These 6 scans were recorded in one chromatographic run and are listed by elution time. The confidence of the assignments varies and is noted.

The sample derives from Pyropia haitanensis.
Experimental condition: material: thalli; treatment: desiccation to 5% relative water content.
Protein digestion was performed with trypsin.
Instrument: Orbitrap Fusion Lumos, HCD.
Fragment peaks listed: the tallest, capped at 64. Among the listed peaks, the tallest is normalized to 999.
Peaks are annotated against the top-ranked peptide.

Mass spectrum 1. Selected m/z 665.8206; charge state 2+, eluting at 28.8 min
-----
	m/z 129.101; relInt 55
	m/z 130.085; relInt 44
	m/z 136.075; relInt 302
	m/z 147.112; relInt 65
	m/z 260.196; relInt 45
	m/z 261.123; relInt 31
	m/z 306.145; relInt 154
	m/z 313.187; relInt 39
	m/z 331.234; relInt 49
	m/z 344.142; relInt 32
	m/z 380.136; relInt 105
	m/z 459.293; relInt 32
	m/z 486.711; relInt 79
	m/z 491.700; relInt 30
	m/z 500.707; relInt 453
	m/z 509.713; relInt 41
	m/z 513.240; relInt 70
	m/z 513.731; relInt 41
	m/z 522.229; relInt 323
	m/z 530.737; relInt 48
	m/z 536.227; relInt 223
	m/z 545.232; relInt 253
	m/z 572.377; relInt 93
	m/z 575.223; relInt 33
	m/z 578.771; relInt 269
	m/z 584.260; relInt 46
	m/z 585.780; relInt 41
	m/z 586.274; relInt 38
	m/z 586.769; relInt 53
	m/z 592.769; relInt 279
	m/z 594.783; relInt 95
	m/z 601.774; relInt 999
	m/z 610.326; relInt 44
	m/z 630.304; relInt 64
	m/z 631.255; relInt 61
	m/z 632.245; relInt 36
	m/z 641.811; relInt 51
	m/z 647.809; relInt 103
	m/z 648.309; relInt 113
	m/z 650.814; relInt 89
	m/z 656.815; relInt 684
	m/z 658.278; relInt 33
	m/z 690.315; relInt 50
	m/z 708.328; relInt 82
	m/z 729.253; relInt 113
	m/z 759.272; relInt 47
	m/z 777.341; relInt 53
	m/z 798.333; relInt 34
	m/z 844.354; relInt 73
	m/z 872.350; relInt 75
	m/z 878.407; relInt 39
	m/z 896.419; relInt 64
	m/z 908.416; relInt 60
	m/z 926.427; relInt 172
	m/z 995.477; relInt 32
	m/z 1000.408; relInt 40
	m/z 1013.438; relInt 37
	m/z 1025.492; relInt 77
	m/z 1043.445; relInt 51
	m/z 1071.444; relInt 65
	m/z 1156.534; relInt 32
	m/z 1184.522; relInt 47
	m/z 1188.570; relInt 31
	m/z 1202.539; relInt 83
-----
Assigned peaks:
129.10 y1-H2O+
130.09 y1-NH3+
136.08 Imm-Y
147.11 y1+
260.20 y2+
306.15 b3+
313.19 internal-LQA
331.23 y3+
459.29 y4+
572.38 y5+
585.78 y11-H2O++
586.27 y11-NH3++
594.78 y11++
630.30 y12++
656.82 parent-H2O++
708.33 y6-NH3+
759.27 b8+
844.35 a9+
872.35 b9+
908.42 y9-H2O+
926.43 y9+
1000.41 b10+
1025.49 y10+
1043.45 a11+
1071.44 b11+
1156.53 a12+
1184.52 b12+
1188.57 y11+
Best candidate: AAYVGGSDLQALK with a calcium ion in place of two protons (+37.947 Da); the site is not settled
Conf.: 0.90
Observed mass: 1329.627 Da

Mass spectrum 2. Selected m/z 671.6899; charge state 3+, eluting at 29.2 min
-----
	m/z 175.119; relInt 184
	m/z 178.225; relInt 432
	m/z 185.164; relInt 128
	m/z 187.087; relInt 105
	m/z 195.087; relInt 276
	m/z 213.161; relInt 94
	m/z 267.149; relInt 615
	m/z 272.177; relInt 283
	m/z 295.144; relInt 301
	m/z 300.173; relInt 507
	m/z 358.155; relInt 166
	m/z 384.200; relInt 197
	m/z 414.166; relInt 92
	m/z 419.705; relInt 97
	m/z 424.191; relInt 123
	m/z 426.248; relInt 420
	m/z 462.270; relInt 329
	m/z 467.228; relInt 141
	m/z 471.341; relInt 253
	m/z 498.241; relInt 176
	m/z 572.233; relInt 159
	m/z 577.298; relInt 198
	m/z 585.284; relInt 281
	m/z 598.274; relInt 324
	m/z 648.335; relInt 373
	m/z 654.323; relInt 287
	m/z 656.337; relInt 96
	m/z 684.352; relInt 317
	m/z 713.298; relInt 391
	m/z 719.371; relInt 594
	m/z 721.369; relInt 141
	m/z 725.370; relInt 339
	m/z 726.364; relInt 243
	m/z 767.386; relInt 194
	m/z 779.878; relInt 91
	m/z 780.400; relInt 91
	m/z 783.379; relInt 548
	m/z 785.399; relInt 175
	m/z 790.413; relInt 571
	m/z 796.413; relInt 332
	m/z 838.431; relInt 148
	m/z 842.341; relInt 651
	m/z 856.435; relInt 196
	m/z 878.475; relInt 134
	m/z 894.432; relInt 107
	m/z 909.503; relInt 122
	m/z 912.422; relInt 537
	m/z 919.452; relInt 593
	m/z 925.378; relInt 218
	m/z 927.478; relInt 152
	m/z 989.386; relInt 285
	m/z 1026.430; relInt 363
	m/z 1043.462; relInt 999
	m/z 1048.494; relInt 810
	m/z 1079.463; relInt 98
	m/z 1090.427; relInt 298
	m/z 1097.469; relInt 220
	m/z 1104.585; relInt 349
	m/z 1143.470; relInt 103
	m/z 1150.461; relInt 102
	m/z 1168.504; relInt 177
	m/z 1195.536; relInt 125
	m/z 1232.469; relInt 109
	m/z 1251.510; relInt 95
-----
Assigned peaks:
175.12 y1+
185.16 a2+
213.16 b2+
498.24 y4+
654.32 y6+
725.37 y7+
779.88 y15++
796.41 y8+
878.48 b8+
909.50 y9+
1104.59 b10+
Best candidate: LVELHAQSPEIAAGVHEGR
Conf.: 0.90
Observed mass: 2012.048 Da
Peptide ends: one end was not made by the enzyme

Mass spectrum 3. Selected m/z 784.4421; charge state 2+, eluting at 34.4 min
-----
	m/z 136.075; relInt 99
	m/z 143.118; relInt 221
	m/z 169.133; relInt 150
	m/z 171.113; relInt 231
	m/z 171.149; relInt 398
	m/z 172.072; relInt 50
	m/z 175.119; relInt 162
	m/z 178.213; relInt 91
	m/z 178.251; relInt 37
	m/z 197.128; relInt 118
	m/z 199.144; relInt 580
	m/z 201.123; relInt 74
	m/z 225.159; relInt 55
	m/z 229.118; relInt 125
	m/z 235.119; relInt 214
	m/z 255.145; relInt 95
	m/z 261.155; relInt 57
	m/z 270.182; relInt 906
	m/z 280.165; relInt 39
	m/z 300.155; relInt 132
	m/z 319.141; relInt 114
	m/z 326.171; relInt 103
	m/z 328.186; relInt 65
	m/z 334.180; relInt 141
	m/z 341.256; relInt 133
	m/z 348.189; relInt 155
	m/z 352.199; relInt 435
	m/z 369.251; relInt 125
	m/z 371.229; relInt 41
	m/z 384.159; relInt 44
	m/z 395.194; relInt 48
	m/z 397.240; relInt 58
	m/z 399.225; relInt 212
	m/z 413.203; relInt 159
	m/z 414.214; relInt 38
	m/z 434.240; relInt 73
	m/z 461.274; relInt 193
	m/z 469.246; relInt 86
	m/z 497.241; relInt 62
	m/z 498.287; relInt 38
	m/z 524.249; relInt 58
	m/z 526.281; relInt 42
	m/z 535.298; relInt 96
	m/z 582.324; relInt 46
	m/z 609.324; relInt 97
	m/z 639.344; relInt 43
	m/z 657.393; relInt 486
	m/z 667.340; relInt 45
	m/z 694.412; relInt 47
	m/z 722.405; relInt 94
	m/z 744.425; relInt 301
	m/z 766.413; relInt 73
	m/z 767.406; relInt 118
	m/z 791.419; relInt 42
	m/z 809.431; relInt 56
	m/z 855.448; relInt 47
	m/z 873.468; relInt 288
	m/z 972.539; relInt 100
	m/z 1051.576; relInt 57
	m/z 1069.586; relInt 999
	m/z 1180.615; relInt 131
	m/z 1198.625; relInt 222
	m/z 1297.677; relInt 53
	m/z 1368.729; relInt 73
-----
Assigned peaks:
143.12 internal-VA-CO
169.13 internal-PV-CO
171.11 internal-VA
171.15 a2+
197.13 internal-PV
199.14 b2+
201.12 internal-LS
229.12 internal-VE
261.16 y3+
270.18 b3+
300.16 internal-AVE
326.17 internal-VEP
341.26 a4+
348.19 y4+
369.25 b4+
399.23 internal-VAVE
413.20 internal-PVES
461.27 y5+
498.29 b5+
535.30 y11++
609.32 internal-PVESPV
657.39 y7+
694.41 b7+
744.43 y8+
855.45 y9-H2O+
873.47 y9+
972.54 y10+
1051.58 y11-H2O+
1069.59 y11+
1180.62 y12-H2O+
1198.63 y12+
1368.73 y14+
Best candidate: VVAVEPVESPVLSGGK picked at isotope +1
Conf.: 0.90
Observed mass: 1566.870 Da (M+1 peak)

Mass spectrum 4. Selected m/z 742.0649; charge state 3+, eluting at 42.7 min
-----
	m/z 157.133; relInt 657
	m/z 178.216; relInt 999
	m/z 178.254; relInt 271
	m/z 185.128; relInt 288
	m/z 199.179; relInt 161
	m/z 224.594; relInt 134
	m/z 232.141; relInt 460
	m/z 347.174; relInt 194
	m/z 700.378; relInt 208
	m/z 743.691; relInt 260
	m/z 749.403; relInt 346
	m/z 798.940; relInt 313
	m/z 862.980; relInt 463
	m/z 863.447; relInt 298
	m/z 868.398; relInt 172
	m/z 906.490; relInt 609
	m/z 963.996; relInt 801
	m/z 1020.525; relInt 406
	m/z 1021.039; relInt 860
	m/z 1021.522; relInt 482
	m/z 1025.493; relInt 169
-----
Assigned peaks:
157.13 a2+
185.13 b2+
232.14 y2+
347.17 y3+
749.40 y13++
798.94 y14++
862.98 y16++
906.49 y17++
964.00 y18++
1020.53 y19++
Best candidate: ALLDSGAVVMTERPVQPLN(+0.98)GR
Conf.: 0.90
Observed mass: 2223.173 Da

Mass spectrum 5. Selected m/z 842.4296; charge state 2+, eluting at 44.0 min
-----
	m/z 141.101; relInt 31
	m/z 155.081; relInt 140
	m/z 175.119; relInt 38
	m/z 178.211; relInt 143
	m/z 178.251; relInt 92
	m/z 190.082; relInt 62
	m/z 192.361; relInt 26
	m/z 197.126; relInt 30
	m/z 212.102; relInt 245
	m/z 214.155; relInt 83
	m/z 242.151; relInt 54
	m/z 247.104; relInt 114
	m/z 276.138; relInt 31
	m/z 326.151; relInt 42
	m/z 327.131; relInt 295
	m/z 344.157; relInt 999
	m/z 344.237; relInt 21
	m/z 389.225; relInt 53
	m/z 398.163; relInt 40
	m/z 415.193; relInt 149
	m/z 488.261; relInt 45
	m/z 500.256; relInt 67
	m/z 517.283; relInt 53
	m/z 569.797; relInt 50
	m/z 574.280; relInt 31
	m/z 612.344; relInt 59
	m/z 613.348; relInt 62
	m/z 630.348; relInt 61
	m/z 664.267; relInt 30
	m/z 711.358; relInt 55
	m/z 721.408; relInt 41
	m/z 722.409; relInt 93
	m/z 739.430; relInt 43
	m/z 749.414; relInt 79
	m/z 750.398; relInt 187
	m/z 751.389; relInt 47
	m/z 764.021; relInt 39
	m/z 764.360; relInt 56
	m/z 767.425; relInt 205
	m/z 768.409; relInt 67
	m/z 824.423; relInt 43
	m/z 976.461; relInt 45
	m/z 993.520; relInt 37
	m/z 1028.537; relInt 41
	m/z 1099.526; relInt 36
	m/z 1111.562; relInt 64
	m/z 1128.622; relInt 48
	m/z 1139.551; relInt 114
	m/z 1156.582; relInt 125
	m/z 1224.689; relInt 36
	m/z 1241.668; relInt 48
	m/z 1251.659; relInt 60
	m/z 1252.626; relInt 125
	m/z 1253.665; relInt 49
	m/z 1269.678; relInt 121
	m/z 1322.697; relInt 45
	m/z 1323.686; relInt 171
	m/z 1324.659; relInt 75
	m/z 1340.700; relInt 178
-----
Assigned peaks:
155.08 internal-PG
190.08 y2+
212.10 internal-PGG
214.16 a2+
242.15 b2+
247.10 y3+
276.14 internal-FQ
327.13 y4-NH3+
344.16 y4+
389.23 b3+
398.16 y5-NH3+
415.19 y5+
488.26 b8-H2O++
500.26 b4-NH3+
517.28 b4+
569.80 b9-H2O++
612.34 b5-H2O+
739.43 a6+
749.41 b6-H2O+
750.40 b6-NH3+
767.43 b6+
993.52 b8+
1139.55 b9-NH3+
1156.58 b9+
1241.67 a10+
1251.66 b10-H2O+
1252.63 b10-NH3+
1269.68 b10+
1322.70 b11-H2O+
1323.69 b11-NH3+
1340.70 b11+
Best candidate: QIFQLHPEYIAPGGN
Conf.: 0.99
Observed mass: 1682.845 Da
Peptide ends: one end was not made by the enzyme

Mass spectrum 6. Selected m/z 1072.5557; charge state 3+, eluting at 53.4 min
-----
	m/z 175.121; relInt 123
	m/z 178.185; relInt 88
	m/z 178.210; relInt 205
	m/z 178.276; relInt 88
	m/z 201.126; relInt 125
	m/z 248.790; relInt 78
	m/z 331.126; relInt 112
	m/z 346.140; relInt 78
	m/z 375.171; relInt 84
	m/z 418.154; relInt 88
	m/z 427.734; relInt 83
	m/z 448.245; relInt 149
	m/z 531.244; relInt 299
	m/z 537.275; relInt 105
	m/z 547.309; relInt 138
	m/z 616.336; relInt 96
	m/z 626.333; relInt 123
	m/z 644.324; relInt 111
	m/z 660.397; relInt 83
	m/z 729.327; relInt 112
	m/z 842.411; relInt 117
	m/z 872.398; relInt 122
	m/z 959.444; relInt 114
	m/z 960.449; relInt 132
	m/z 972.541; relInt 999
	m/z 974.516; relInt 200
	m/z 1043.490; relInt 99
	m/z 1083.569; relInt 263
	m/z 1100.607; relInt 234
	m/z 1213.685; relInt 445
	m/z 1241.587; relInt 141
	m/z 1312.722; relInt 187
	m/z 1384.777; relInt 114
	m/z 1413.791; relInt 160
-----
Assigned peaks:
201.13 b2+
331.13 internal-SQD
375.17 internal-PYN
448.25 y4+
531.24 b5+
547.31 y5+
616.34 a6+
644.32 b6+
660.40 y6+
842.41 b8+
972.54 y9+
1083.57 y10-NH3+
1100.61 y10+
1213.69 y11+
1312.72 y12+
1413.79 y13+
Best candidate: LSSQDIPTPYNGSLEQATVIQPSQIVDSVK picked at isotope +1
Conf.: 0.75
Alternative assignments: LSSQDIPTPYN(+0.98)GSLEQATVIQPSQIVDSVK, 0.10
Either deamidation, or the instrument picked a heavier isotope.
Observed mass: 3214.645 Da (M+1 peak)